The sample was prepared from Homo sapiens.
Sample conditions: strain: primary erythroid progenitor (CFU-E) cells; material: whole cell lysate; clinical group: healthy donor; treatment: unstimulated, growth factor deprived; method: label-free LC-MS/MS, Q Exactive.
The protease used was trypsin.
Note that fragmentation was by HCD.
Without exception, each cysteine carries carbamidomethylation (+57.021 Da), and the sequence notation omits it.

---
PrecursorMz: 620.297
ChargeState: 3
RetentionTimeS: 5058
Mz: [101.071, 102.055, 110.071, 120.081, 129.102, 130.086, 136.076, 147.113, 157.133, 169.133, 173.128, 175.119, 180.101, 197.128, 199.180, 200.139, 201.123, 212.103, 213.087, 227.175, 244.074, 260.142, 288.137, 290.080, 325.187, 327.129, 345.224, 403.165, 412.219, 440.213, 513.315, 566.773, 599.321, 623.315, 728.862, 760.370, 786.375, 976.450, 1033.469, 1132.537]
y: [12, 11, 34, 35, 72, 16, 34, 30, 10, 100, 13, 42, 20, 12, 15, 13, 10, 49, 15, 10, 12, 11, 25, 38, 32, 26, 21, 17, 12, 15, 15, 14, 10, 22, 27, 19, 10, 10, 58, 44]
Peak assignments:
mz,ion
102.055,immonium E
110.071,immonium H
129.102,a1
136.076,immonium Y
175.119,y1
212.103,int. PN
213.087,int. DP
260.142,a2
288.137,b2
325.187,int. PNI
327.129,int. DPN
345.224,y3
403.165,b3
440.213,int. DPNI
566.773,y10++
623.315,y5
728.862,y13++
760.370,y6
786.375,y14++
976.450,y8
1033.469,y9
1132.537,y10
First choice: (+43.01)-IMDPNIVGSEHYDVAR [99%]
Mods: carbamylation on the N-terminus; Formula: C79H123N23O27S; Calculated mass: 1857.8679 Da; Intensity explained: 61%; From protein: ATP synthase F(1) complex subunit beta, mitochondrial (ATP5F1B, P06576); Observed mass: 1857.869 Da; Order not fixed by the main ion series: I1-M2, P4-I6, S9-E10, Y12-D13, V14-A15